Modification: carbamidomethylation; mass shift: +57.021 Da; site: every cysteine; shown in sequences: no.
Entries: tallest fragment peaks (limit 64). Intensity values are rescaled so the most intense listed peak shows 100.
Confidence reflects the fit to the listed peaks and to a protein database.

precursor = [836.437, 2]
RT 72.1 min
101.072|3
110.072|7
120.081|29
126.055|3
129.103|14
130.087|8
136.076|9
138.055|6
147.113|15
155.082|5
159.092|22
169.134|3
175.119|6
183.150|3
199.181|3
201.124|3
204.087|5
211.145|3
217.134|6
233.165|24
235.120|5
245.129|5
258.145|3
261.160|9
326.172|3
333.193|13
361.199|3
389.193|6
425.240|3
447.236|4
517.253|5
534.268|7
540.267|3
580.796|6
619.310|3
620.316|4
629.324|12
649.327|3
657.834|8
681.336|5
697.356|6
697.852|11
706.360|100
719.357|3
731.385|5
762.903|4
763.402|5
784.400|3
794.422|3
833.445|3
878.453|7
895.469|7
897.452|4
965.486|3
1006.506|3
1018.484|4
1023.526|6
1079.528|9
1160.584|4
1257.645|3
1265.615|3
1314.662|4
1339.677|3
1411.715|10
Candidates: {"FLPGPHQTLFSNWK": 0.99}
Modified residues: none | Calculated monoisotopic mass: 1670.8569 Da | Explained intensity: 80% | Backbone bonds with an ion: 13 of 13 | Observed mass: 1670.859 Da
Fragment matches:
- imm. Q, 101.072
- imm. H, 110.072
- imm. F, 120.081
- y1-H2O+, 129.103
- y1-NH3+, 130.087
- y1+, 147.113
- int. PG, 155.082
- imm. W, 159.092
- int. LP-CO, 183.150
- int. LP, 211.145
- a2+, 233.165
- int. PH, 235.120
- b2+, 261.160
- y2+, 333.193
- int. PGPH, 389.193
- y3+, 447.236
- int. PGPHQ, 517.253
- y4+, 534.268
- y9++, 580.796
- y10-H2O++, 620.316
- y10++, 629.324
- y11-NH3++, 649.327
- y11++, 657.834
- y5+, 681.336
- y12-H2O++, 697.356
- y12-NH3++, 697.852
- y12++, 706.360
- y13++, 762.903
- y13++ M+1, 763.402
- y6+, 794.422
- b8+, 878.453
- y7+, 895.469
- y8-NH3+, 1006.506
- y8+, 1023.526
- y9+, 1160.584
- y10+, 1257.645
- y11+, 1314.662
- b12+, 1339.677
- y12+, 1411.715

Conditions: The biological material was derived from Homo sapiens. Experimental condition: material: bladder tissue; method: LC-MS/MS, Q Exactive HF. Digestion: trypsin. Peptides were fragmented with HCD.